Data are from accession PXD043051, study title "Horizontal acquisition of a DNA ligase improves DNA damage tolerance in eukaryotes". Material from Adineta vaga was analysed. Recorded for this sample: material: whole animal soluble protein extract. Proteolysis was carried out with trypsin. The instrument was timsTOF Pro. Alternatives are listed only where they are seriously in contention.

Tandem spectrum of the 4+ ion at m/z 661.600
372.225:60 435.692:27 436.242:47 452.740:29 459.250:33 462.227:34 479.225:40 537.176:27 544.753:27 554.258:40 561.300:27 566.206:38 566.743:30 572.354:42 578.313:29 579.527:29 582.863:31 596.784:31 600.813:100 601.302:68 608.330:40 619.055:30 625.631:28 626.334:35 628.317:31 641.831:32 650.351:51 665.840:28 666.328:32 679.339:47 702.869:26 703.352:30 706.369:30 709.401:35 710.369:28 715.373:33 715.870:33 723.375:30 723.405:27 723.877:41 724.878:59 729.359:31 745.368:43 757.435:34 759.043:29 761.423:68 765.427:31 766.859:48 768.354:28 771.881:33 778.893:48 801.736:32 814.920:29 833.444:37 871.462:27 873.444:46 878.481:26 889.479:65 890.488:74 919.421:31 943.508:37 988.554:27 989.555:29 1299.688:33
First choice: KQTKDELDELVEQVVQEFLQPK (strong, 90%)
Matched intensity: 29%
Bonds covered: 8 of 21
Observed mass: 2642.371 Da
Residues the ladder does not order: K1-L10, E17-L19, Q20-K22
Peak annotations:
372.225	y3
761.423	y6
889.479	y7
988.554	y8
608.330	y10++
600.813	b10++
1299.688	b11
650.351	b11++
778.893	b13++
871.462	y7-H2O
436.242	y7-H2O++
641.831	b11-NH3++
890.488	y7 isotope
989.555	y8 isotope